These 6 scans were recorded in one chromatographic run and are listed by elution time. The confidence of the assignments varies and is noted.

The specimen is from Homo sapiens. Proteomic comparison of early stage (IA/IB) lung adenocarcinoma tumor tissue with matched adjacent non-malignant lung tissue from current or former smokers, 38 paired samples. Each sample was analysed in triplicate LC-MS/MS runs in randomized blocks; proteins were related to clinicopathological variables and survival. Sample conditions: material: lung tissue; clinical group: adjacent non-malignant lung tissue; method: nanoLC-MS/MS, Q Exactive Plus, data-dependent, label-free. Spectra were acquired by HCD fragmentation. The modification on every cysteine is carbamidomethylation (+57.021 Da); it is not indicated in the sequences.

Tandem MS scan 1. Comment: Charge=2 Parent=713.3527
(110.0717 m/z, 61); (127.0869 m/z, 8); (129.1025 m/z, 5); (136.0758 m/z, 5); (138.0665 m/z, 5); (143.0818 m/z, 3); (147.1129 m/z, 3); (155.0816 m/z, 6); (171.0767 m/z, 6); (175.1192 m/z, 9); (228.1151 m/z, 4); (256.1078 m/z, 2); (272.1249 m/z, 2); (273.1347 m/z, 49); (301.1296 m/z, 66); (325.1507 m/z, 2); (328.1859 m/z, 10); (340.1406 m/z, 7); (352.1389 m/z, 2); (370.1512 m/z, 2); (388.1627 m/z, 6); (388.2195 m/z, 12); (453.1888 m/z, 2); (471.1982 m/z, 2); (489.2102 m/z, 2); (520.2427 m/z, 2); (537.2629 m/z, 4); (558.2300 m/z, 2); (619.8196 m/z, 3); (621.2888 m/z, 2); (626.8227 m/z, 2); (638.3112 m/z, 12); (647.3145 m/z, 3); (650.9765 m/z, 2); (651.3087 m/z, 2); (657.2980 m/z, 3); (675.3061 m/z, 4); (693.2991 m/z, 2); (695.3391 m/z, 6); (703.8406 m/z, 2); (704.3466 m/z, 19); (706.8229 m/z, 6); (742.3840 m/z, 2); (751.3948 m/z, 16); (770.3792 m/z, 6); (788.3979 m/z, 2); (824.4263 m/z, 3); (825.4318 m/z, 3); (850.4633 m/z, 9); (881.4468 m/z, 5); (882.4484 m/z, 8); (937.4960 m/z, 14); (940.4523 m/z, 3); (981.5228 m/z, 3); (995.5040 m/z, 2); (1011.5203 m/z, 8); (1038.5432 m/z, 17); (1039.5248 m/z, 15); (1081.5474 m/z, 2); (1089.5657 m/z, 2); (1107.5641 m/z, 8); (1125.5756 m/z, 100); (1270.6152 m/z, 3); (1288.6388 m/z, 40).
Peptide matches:
1. HYSTSVITSSSTR, probability 99%
Peaks accounted for:
- 175.1192: y1 +R
- 537.2629: y5
- 638.3112: y6 +T
- 751.3948: y7 +I
- 850.4633: y8 +V
- 937.4960: y9 +S
- 1038.5432: y10 +T
- 1125.5756: y11 +S
- 1288.6388: y12 +Y
- 301.1296: b2 +HY
- 388.1627: b3 +S
- 489.2102: b4 +T
- 675.3061: b6 +SV
- 788.3979: b7 +I
- 621.2888: y6-NH3
- 1107.5641: y11-H2O
- 370.1512: b3-H2O
- 471.1982: b4-H2O
- 558.2300: b5-H2O
- 657.2980: b6-H2O
- 770.3792: b7-H2O
- 273.1347: a2
- 647.3145: a6
- 704.3466: precursor-H2O²⁺
- 110.0717: imm. H
- 136.0758: imm. Y

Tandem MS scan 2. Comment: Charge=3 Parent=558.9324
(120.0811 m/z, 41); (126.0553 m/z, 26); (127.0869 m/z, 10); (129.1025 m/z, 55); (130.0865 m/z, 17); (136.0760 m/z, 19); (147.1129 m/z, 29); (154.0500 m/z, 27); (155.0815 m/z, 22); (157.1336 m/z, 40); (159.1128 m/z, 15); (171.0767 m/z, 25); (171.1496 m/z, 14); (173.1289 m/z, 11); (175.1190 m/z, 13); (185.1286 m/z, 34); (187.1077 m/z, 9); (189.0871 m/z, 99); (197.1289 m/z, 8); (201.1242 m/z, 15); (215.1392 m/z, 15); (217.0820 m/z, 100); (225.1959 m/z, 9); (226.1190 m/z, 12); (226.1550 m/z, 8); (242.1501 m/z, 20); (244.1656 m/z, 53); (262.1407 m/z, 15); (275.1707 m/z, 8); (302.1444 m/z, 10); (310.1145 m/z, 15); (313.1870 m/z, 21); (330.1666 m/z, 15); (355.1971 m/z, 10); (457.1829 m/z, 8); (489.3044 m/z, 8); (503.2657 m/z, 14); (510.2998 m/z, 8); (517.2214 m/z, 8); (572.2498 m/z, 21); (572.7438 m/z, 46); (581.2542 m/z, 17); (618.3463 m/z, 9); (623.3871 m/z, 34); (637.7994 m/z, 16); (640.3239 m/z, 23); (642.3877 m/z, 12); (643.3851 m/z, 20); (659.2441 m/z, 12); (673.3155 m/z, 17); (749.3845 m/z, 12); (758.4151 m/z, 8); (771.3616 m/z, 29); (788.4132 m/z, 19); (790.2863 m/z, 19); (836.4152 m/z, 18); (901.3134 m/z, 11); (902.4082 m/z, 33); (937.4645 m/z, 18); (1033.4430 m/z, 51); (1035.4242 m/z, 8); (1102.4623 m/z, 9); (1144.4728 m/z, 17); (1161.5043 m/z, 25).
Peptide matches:
1. SEIAIQMMMHMQPK, probability 99%
Peaks accounted for:
- 147.1129: y1 +K
- 244.1656: y2 +P
- 503.2657: y4 +MQ
- 640.3239: y5 +H
- 771.3616: y6 +M
- 902.4082: y7 +M
- 1033.4430: y8 +M
- 517.2214: y8²⁺
- 1161.5043: y9 +Q
- 581.2542: y9²⁺
- 637.7994: y10²⁺ +I
- 673.3155: y11²⁺ +A
- 217.0820: b2 +SE
- 330.1666: b3 +I
- 129.1025: y1-H2O
- 130.0865: y1-NH3
- 226.1550: y2-H2O
- 355.1971: y3-NH3
- 1144.4728: y9-NH3
- 572.7438: y9-NH3²⁺
- 189.0871: a2
- 157.1336: int. IA-CO
- 185.1286: int. IA
- 226.1190: int. QP
- 242.1501: int. IQ
- 313.1870: int. AIQ

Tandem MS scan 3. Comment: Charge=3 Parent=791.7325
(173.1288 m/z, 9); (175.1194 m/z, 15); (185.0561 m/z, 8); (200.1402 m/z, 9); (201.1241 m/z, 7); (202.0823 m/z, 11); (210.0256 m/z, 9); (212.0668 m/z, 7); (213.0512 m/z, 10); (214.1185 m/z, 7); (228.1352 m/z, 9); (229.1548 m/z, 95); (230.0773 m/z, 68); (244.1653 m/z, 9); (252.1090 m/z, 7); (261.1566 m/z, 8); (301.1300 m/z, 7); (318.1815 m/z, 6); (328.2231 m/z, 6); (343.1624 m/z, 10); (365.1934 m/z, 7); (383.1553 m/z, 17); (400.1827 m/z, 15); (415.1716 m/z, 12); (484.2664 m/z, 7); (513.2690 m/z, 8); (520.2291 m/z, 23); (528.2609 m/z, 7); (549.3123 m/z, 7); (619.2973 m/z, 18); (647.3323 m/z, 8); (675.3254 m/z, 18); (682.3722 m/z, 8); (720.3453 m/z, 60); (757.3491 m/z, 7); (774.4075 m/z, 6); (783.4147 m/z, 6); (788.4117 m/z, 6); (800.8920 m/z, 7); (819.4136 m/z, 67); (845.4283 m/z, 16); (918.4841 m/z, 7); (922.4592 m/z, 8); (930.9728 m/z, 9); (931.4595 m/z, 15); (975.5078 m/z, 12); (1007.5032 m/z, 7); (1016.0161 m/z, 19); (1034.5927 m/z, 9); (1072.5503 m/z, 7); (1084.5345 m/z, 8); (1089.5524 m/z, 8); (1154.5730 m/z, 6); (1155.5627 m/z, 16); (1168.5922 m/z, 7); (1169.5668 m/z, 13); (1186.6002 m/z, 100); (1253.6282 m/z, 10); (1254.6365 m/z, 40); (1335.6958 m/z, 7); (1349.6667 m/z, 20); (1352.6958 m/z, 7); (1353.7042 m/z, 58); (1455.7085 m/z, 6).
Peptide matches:
1. NN[Deamidated]LGLFINHYPNGVVTVNCAR, probability 70%
2. N[Deamidated]NLGLFINHYPNGVVTVNCAR, probability 25%
Too few site-determining ions to place the modification firmly.
Peaks accounted for for the leading candidate:
- 175.1194: y1 +R
- 520.2291: y4 +NCA
- 619.2973: y5 +V
- 720.3453: y6 +T
- 819.4136: y7 +V
- 918.4841: y8 +V
- 975.5078: y9 +G
- 1089.5524: y10 +N
- 1186.6002: y11 +P
- 1349.6667: y12 +Y
- 675.3254: y12²⁺
- 800.8920: y14²⁺ +NH
- 930.9728: y16²⁺ +FI
- 1016.0161: y18²⁺ +GL
- 1072.5503: y19²⁺ +L
- 230.0773: b2 +NN[Deamidated]
- 343.1624: b3 +L
- 400.1827: b4 +G
- 513.2690: b5 +L
- 1455.7085: b13
- 252.1090: y4-NH3²⁺
- 1168.5922: y11-H2O
- 922.4592: y16-NH3²⁺
- 212.0668: b2-H2O
- 213.0512: b2-NH3
- 383.1553: b4-NH3
- 1007.5032: b9-NH3
- 1169.5668: b10-H2O
- 202.0823: a2
- 173.1288: int. VT-CO
- 200.1402: int. IN-CO
- 201.1241: int. VT
- 214.1185: int. VN
- 228.1352: int. IN
- 301.1300: int. HY
- 318.1815: int. GLF
- 365.1934: int. INH
- 415.1716: int. NHY
- 528.2609: int. INHY

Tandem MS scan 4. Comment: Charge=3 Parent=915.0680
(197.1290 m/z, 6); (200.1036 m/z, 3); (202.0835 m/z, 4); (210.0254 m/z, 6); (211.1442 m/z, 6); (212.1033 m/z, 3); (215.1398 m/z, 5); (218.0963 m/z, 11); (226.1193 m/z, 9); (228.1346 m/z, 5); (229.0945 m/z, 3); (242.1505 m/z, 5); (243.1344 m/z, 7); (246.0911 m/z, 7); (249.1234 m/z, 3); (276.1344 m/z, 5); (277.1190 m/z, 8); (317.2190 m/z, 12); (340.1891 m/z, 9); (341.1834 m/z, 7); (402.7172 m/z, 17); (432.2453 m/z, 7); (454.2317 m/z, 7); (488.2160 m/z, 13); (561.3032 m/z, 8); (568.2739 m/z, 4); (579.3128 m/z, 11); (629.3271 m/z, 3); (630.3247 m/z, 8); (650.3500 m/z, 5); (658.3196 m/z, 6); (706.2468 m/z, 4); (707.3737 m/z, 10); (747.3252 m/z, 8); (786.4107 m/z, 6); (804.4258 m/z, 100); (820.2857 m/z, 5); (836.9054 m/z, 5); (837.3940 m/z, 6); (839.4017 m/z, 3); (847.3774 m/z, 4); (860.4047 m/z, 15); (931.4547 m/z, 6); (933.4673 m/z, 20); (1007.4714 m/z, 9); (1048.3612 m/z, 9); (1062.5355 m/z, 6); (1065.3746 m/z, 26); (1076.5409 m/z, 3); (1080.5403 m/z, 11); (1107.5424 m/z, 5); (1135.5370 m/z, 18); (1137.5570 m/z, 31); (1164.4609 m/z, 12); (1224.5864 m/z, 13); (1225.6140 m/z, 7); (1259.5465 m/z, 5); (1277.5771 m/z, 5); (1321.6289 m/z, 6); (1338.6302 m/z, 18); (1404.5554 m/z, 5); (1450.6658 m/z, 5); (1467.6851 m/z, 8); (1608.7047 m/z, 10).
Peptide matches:
1. [Carbamyl]-MNCIEM[Oxidation]GGNPLENSGFEPGAFDGLK, probability 55%
2. [Carbamyl]-M[Oxidation]NCIEMGGNPLENSGFEPGAFDGLK, probability 45%
Too few site-determining ions to place the modification firmly.
Peaks accounted for for the leading candidate:
- 317.2190: y3 +GLK
- 432.2453: y4 +D
- 579.3128: y5 +F
- 650.3500: y6 +A
- 707.3737: y7 +G
- 804.4258: y8 +P
- 402.7172: y8²⁺
- 933.4673: y9 +E
- 1080.5403: y10 +F
- 1137.5570: y11 +G
- 1224.5864: y12 +S
- 1338.6302: y13 +N
- 1467.6851: y14 +E
- 839.4017: y16²⁺ +PL
- 561.3032: y5-H2O
- 786.4107: y8-H2O
- 1062.5355: y10-H2O
- 820.2857: b6-H2O
- 1048.3612: b9-H2O
- 202.0835: int. NS
- 211.1442: int. PL
- 212.1033: int. NP
- 215.1398: int. IE-CO
- 226.1193: int. PGA
- 229.0945: int. GGN
- 243.1344: int. IE
- 249.1234: int. FE-CO
- 276.1344: int. GAF
- 277.1190: int. FE
- 340.1891: int. PLE
- 454.2317: int. NPLE
- 488.2160: int. PGAFD

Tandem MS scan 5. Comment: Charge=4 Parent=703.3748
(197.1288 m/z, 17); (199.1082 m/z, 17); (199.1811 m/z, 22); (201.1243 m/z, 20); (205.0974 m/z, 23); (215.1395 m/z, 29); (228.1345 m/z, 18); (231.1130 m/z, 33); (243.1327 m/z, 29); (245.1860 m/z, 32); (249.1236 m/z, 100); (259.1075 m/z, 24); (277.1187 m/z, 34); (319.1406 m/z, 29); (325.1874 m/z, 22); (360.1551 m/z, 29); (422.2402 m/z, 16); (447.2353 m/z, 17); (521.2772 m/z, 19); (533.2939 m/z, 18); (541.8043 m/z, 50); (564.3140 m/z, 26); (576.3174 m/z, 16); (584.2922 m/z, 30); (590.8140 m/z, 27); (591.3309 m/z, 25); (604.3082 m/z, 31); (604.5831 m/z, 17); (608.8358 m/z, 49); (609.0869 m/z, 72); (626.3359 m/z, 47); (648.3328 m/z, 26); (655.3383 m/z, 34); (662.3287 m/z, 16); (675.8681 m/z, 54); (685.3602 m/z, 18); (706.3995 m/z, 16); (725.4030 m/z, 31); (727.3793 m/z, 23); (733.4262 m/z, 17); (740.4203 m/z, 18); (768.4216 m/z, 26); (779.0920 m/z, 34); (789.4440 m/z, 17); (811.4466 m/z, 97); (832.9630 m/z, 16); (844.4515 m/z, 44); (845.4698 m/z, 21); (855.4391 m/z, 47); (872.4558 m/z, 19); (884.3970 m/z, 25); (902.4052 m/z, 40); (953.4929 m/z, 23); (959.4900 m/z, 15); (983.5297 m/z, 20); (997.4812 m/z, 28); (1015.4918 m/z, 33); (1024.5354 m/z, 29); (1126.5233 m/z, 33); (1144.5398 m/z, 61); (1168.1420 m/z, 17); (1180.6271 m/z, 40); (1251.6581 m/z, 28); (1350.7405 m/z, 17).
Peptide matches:
1. EFTPPVQAAYQKVVAGVANALAHKYH selected as M+1, probability 85%
2. something else, probability 15%
Peaks accounted for:
- 319.1406: y2 +YH
- 447.2353: y3 +K
- 584.2922: y4 +H
- 655.3383: y5 +A
- 768.4216: y6 +L
- 953.4929: y8 +NA
- 1024.5354: y9 +A
- 1180.6271: y11 +GV
- 590.8140: y11²⁺
- 1251.6581: y12 +A
- 626.3359: y12²⁺
- 1350.7405: y13 +V
- 675.8681: y13²⁺
- 725.4030: y14²⁺ +V
- 789.4440: y15²⁺ +K
- 1168.1420: y22²⁺
- 779.0920: y22³⁺
- 811.4466: y23³⁺ +P
- 608.8358: y23⁴⁺
- 277.1187: b2 +EF
- 259.1075: b2-H2O
- 360.1551: b3-H2O
- 249.1236: a2
- 197.1288: int. PV
- 199.1082: int. TP
- 228.1345: int. VQ
- 325.1874: int. PVQ
- 422.2402: int. PPVQ
- 564.3140: int. PPVQAA
- 609.0869: y23⁴⁺ iso1

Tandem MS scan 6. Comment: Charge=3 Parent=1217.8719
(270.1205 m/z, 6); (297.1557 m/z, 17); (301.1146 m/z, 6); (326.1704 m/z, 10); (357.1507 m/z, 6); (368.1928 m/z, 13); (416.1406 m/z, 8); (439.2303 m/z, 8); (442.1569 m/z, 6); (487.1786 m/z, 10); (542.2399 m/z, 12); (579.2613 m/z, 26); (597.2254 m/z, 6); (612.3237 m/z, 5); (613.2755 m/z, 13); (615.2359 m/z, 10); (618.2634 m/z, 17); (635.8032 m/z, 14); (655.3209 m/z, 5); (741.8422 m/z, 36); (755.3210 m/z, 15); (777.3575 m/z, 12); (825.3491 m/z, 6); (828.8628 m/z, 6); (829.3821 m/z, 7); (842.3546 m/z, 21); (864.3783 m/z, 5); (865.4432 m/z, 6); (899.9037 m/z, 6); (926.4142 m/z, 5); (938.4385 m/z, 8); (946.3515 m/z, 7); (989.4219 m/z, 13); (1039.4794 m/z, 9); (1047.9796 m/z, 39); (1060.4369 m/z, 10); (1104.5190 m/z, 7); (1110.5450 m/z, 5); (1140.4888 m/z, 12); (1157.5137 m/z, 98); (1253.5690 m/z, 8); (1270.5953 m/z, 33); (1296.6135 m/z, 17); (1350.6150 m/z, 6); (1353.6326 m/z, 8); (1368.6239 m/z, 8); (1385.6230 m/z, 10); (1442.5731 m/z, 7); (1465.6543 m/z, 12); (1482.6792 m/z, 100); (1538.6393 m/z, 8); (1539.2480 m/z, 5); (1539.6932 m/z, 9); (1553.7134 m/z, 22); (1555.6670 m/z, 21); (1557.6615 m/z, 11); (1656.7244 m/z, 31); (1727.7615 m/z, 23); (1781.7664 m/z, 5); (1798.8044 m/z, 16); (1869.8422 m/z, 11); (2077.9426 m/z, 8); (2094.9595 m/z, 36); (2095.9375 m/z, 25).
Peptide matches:
1. QDAGACEVN[Deamidated]PLACLPQAAACAPDLPAFSHGGFSHN, probability 45%
2. Q[Deamidated]DAGACEVNPLACLPQAAACAPDLPAFSHGGFSHN, probability 40%
Too few site-determining ions to place the modification firmly.
Peaks accounted for for the leading candidate:
- 270.1205: y2 +HN
- 357.1507: y3 +S
- 618.2634: y6 +GGF
- 755.3210: y7 +H
- 842.3546: y8 +S
- 989.4219: y9 +F
- 1157.5137: y11 +PA
- 579.2613: y11²⁺
- 1270.5953: y12 +L
- 635.8032: y12²⁺
- 1385.6230: y13 +D
- 1482.6792: y14 +P
- 741.8422: y14²⁺
- 1553.7134: y15 +A
- 777.3575: y15²⁺
- 1353.6326: y26²⁺
- 946.3515: b9
- 1140.4888: y11-NH3
- 1253.5690: y12-NH3
- 1465.6543: y14-NH3
- 297.1557: int. PQA
- 326.1704: int. N[Deamidated]PL
- 368.1928: int. PQAA
- 439.2303: int. PQAAA